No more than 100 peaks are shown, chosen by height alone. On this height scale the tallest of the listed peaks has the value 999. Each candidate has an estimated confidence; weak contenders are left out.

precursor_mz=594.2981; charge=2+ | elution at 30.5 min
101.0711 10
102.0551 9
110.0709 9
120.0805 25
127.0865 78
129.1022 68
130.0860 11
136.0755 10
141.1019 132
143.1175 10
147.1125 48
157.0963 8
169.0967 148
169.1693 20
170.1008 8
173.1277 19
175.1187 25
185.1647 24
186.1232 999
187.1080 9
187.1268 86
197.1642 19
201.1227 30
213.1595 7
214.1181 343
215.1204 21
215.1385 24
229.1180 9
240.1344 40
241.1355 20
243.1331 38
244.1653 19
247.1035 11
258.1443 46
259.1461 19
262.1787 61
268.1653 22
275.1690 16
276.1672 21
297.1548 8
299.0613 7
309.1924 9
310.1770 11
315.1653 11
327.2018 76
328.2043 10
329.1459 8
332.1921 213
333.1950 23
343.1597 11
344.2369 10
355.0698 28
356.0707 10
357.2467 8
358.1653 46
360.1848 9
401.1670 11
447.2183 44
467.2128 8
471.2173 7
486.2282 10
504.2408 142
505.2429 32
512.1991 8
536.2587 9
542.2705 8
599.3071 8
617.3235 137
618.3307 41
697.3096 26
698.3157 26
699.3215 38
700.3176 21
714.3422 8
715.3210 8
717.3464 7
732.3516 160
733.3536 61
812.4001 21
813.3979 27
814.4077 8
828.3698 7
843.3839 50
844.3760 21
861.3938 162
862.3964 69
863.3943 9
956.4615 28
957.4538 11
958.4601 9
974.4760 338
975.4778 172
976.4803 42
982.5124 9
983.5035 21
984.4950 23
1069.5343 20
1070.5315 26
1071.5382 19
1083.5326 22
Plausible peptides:
#1 NVLEDLGDGQK, firm
Mods: none
Chemical formula: C49H82N14O20
Mass error: -1.1 ppm
Matched intensity: 76%
Cleavages seen: 9 of 10
Observed mass: 1186.582 Da
Labelled peaks: 101.07 [imm Q], 102.06 [imm E], 129.10 [y1-H2O], 130.09 [y1-NH3], 147.11 [y1], 185.16 [int VL-CO], 186.12 [a2], 187.13 [a2 isotope], 201.12 [int DL-CO], 213.16 [int VL], 214.12 [b2], 215.12 [b2 isotope], 215.14 [int LE-CO], 229.12 [int DL], 243.13 [int LE], 258.14 [y2-NH3], 259.15 [y2-NH3 isotope], 275.17 [y2], 309.19 [b3-H2O], 310.18 [b3-NH3], 315.17 [y3-NH3], 327.20 [b3], 328.20 [b3 isotope], 332.19 [y3], 333.20 [y3 isotope], 343.16 [int LGDG], 358.17 [y7-NH3++], 401.17 [int DLGD], 447.22 [y4], 486.23 [y5-H2O], 504.24 [y5], 505.24 [y5 isotope], 599.31 [y6-H2O], 617.32 [y6], 618.33 [y6 isotope], 714.34 [y7-H2O], 715.32 [y7-NH3], 732.35 [y7], 733.35 [y7 isotope], 843.38 [y8-H2O], 861.39 [y8], 862.40 [y8 isotope], 863.39 [y8 2nd isotope], 956.46 [y9-H2O], 974.48 [y9], 975.48 [y9 isotope], 976.48 [y9 2nd isotope]

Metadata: This one is from Homo sapiens. Conditions of this sample: run type: fraction series; strain: MHCC97H; material: cells; health: hepatocellular carcinoma; method: Q Exactive, data-dependent LC-MS/MS. Precursor fragmentation: HCD.